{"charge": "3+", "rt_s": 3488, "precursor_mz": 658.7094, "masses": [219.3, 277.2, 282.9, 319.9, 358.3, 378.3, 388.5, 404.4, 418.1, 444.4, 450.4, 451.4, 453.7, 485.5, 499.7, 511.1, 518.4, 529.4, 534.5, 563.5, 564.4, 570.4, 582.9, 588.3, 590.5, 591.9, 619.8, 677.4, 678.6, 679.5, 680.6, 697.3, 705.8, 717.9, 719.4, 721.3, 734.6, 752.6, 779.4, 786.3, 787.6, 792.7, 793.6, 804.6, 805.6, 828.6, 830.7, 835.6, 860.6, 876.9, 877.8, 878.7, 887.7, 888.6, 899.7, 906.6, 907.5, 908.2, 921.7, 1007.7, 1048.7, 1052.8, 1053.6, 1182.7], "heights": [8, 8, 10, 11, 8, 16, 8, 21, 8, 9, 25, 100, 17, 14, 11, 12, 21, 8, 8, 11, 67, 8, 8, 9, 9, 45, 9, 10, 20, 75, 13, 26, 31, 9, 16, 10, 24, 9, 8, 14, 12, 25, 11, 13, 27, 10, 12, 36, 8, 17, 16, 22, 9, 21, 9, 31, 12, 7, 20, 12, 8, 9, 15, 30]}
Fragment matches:
451.4	y1 +K[iTRAQ8plex]
679.5	y3 +DL
792.7	y4 +I
921.7	y5 +E
677.4	y9++
786.3	y11++ +C[Carbamidomethyl]G
404.4	b1 +[iTRAQ8plex]-V
734.6	b4 +C[Carbamidomethyl]GL
805.6	b5 +A
906.6	b6 +T
1053.6	b7 +F
1182.7	b8 +E
591.9	b8++
787.6	b5-H2O
888.6	b6-H2O
518.4	b7-H2O++
582.9	b8-H2O++
282.9	y2++ or b2++
564.4	b2 or y2
705.8	b10++ or y10++
680.6	y3 iso1
793.6	y4 iso1
907.5	b6 iso1
Proposed peptide: [iTRAQ8plex]-VC[Carbamidomethyl]GLATFEIDLK[iTRAQ8plex]
Probability correct: 99%
Modifications: an iTRAQ 8-plex tag on the N-terminus, carbamidomethylation on C2 and an iTRAQ 8-plex tag on K12
Molecular formula: C75[13C]14H148N20[15N]2O25S
Mass error: -2.7 ppm
Backbone bonds with an ion: 9 of 11
Measured neutral mass: 1973.106 Da
Stretches of unproven order: C2-G3, D10-L11

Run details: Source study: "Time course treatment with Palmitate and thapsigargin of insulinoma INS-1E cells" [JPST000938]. The analysed material came from Rattus rattus. The sample: material: INS-1E insulinoma cells; strain: INS-1E. Digestion enzyme: trypsin. Spectra were acquired by CID fragmentation; the instrument was LTQ Orbitrap Velos. Fragment masses are of low resolution, good to about 0.5 m/z.